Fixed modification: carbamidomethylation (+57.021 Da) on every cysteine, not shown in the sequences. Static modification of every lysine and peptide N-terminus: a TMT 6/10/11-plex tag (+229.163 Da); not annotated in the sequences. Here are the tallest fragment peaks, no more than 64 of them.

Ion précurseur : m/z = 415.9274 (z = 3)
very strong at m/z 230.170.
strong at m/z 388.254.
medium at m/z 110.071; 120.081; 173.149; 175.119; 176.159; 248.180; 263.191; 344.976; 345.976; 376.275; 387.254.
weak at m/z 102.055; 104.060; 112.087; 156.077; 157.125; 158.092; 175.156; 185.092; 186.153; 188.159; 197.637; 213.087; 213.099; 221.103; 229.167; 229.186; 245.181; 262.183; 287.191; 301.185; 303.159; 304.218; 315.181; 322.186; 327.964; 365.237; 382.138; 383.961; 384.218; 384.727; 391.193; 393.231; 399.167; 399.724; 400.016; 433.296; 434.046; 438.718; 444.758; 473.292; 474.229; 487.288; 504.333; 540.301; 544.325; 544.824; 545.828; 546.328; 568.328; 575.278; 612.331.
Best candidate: RNELAGK (90%)
Mods: only the fixed ones; Error: -0.2 ppm; Share of listed intensity explained: 33%; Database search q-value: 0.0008; Protein's organism: Oceanidesulfovibrio marinus; Precursor neutral mass: 1244.760 Da; Residues whose order the peaks leave open: R1-E3
Marked peaks: imm(E) at 102.055, imm(R-NH3) at 112.087, tag ion at 230.170, b3 2+ at 315.181, y1 at 376.275, y2 at 433.296, y3 at 504.333, b3-NH3 at 612.331

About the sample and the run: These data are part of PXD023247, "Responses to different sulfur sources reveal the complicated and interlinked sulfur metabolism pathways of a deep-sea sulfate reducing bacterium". In terms of species, the sample is from Oceanidesulfovibrio marinus. Experimental condition: run type: fraction series; strain: CS1; material: cells. The protein sample was treated with trypsin for digestion. Data were collected with HCD fragmentation on Q Exactive Plus.